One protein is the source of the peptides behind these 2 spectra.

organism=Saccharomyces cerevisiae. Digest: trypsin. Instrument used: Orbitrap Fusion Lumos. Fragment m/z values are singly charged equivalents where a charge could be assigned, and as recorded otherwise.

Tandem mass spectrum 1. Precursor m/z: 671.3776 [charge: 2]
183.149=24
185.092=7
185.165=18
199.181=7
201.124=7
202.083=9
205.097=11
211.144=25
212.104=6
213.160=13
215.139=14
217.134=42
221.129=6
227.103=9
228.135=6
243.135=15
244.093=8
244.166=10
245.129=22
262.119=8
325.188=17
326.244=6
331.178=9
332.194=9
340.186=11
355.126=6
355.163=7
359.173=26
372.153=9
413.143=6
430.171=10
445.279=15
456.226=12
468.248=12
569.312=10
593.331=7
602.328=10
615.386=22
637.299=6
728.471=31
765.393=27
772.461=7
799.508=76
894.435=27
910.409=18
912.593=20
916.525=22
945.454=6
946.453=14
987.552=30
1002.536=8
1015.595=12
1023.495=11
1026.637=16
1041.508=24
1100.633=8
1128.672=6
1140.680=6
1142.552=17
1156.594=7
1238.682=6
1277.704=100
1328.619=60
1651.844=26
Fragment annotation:
m/z 202.083: b2+
m/z 413.143: b4-NH3+
m/z 430.171: b4+
m/z 615.386: y5+
m/z 728.471: y6+
m/z 799.508: y7+
m/z 912.593: y8+
m/z 1026.637: y9+
m/z 1140.680: y10+
Sequence: NSNNLAIVELVR
Estimated confidence: high
Also possible: n/a

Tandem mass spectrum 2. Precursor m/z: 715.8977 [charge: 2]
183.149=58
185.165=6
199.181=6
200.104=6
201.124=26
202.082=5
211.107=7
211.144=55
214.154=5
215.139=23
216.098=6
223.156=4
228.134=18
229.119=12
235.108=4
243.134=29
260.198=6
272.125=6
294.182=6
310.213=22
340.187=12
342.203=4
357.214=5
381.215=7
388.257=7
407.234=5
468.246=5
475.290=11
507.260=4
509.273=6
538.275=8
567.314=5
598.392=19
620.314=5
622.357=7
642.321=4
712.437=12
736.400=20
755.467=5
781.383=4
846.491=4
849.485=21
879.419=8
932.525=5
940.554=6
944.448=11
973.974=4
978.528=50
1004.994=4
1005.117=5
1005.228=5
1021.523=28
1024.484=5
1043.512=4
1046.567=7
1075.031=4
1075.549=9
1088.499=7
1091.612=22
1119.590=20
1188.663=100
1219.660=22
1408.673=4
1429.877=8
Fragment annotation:
m/z 215.139: a2+
m/z 243.134: b2+
m/z 294.182: y2+
m/z 340.187: b3+
m/z 381.215: y3+
m/z 509.273: y4+
m/z 567.314: internal PLEIN
m/z 622.357: y5+
m/z 736.400: y6+
m/z 849.485: y7+
m/z 978.528: y8+
m/z 1091.612: y9+
m/z 1188.663: y10+
Sequence: IEPLEINIQSFK
Estimated confidence: high
Also possible: n/a

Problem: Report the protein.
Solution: Pre-mRNA-splicing helicase BRR2 (BRR2, P32639).